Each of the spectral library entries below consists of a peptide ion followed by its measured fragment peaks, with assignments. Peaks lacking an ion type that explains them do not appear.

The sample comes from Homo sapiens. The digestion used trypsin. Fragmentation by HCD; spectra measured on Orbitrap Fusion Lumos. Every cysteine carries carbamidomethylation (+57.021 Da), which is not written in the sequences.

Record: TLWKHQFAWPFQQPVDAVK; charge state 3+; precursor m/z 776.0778
628.367 Th / 999 (y6)
1128.603 Th / 873 (y10)
187.144 Th / 805 (a2)
159.092 Th / 711 (Imm-W)
1198.614 Th / 320 (b9)
383.194 Th / 304 (PVDA internal)
1012.537 Th / 300 (b8)
217.134 Th / 300 (PF-CO internal)
739.402 Th / 297 (y7-NH3)
867.459 Th / 297 (y8-NH3)
1031.552 Th / 296 (y9)
884.476 Th / 268 (y8)
373.188 Th / 258 (PFQ internal)
501.247 Th / 233 (PFQQ internal)
564.808 Th / 216 (y10 2+)
215.139 Th / 197 (b2)
648.357 Th / 196 (b5-H2O)
312.156 Th / 179 (PVD internal)
245.129 Th / 173 (PF internal)
482.262 Th / 141 (PVDAV internal)
317.220 Th / 139 (y3)
738.412 Th / 136 (y7-H2O)
484.232 Th / 130 (HQFA internal)
266.126 Th / 130 (HQ internal)
432.246 Th / 126 (y4)
941.496 Th / 108 (b7)
794.429 Th / 100 (b6)
756.425 Th / 97 (y7)
276.135 Th / 92 (QF internal)
1111.582 Th / 85 (y10-NH3)
471.254 Th / 83 (b7 2+)
257.125 Th / 81 (QQ internal)
315.183 Th / 73 (WK internal)
1314.678 Th / 68 (y11)
433.741 Th / 66 (y8-H2O 2+)
556.295 Th / 61 (y10-NH3 2+)
246.182 Th / 56 (y2)
Chance of being right: 0.99

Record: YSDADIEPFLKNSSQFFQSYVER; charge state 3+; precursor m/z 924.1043
1377.640 Th / 999 (y11)
928.456 Th / 965 (y7)
223.108 Th / 836 (a2)
1491.676 Th / 816 (y12)
1075.527 Th / 810 (y8)
1619.761 Th / 659 (y13)
1290.611 Th / 654 (y10)
653.327 Th / 610 (y5)
988.990 Th / 598 (y16 2+)
175.118 Th / 586 (y1)
389.132 Th / 583 (SDAD internal)
348.124 Th / 549 (b3-H2O)
251.103 Th / 541 (b2)
781.388 Th / 538 (y6)
217.134 Th / 399 (PF-CO internal)
810.406 Th / 382 (y13 2+)
552.197 Th / 376 (b5)
302.101 Th / 376 (DAD internal)
358.214 Th / 366 (PFL internal)
1203.574 Th / 340 (y9)
245.129 Th / 320 (PF internal)
Chance of being right: 0.99

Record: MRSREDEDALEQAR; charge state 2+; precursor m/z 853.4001
844.900 Th / 999 (precursor-NH3 2+)
844.408 Th / 441 (precursor-H2O 2+)
687.387 Th / 380 (y6)
775.359 Th / 238 (b6)
931.460 Th / 185 (y8)
175.120 Th / 131 (y1)
374.218 Th / 124 (y3)
802.413 Th / 80 (y7)
271.125 Th / 80 (b2-NH3)
531.288 Th / 78 (b4)
1019.434 Th / 76 (b8)
758.336 Th / 72 (b6-NH3)
1002.409 Th / 71 (b8-NH3)
1046.487 Th / 59 (y9)
510.220 Th / 50 (b8 2+)
1175.533 Th / 44 (y10)
766.353 Th / 42 (b13 2+)
288.152 Th / 42 (b2)
666.806 Th / 38 (b11 2+)
913.449 Th / 37 (y8-H2O)
709.836 Th / 36 (y12 2+)
1157.521 Th / 33 (y10-H2O)
730.834 Th / 29 (b12 2+)
246.158 Th / 27 (y2)
1315.578 Th / 26 (b11-NH3)
757.348 Th / 25 (b6-H2O)
1001.423 Th / 24 (b8-H2O)
700.831 Th / 22 (y12-H2O 2+)
1073.445 Th / 22 (b9-NH3)
1029.462 Th / 22 (y9-NH3)
785.388 Th / 22 (y7-NH3)
503.263 Th / 21 (y4)
660.333 Th / 21 (b5)
357.189 Th / 21 (y3-NH3)
616.348 Th / 20 (y5)
158.094 Th / 19 (y1-NH3)
904.406 Th / 18 (b7)
229.131 Th / 18 (y2-NH3)
Chance of being right: 0.99